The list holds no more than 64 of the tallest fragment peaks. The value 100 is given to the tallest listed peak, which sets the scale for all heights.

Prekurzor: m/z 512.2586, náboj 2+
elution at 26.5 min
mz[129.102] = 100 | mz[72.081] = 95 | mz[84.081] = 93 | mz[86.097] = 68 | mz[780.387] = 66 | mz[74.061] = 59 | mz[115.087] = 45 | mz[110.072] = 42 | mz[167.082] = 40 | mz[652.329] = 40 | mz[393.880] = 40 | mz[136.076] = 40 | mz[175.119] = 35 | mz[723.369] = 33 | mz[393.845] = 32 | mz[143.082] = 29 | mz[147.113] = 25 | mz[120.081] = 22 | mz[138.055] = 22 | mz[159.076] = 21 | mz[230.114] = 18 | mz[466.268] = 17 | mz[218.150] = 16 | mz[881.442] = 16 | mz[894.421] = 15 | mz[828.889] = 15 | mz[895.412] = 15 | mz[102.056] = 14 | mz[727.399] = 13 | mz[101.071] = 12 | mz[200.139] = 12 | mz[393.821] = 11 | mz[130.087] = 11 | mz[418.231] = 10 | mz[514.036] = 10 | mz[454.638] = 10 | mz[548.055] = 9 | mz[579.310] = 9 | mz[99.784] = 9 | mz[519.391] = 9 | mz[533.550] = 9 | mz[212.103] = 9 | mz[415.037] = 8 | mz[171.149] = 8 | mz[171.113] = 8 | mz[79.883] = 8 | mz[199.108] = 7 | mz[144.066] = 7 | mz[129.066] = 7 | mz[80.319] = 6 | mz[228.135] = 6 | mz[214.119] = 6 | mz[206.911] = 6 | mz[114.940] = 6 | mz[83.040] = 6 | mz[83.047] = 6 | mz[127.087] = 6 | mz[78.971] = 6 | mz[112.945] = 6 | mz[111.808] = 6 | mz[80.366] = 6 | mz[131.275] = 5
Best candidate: AATGAADFTAK
Probability correct: 0.99
Chemical formula: C44H70N12O16
Precursor mass error: -0.6 ppm
Backbone bonds with an ion: 7 of 10
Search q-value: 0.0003
Protein match: Serine-threonine kinase receptor-associated protein (C4QMI1)
Species: Schistosoma mansoni
Order not fixed by the main ion series: A6-D7, F8-T9
Identified fragments: 129.102 = y(1)-H2O, 84.081 = immonium K-NH3, 780.387 = y(8), 74.061 = immonium T, 115.087 = a(2), 652.329 = y(6), 723.369 = y(7), 143.082 = b(2), 147.113 = y(1), 120.081 = immonium F, 230.114 = int(ATG), 466.268 = y(4), 218.150 = y(2), 881.442 = y(9), 200.139 = y(2)-H2O, 130.087 = y(1)-NH3, 212.103 = int(ATG-H2O)

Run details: The sample is from Schistosoma mansoni. The peptides result from digestion with trypsin.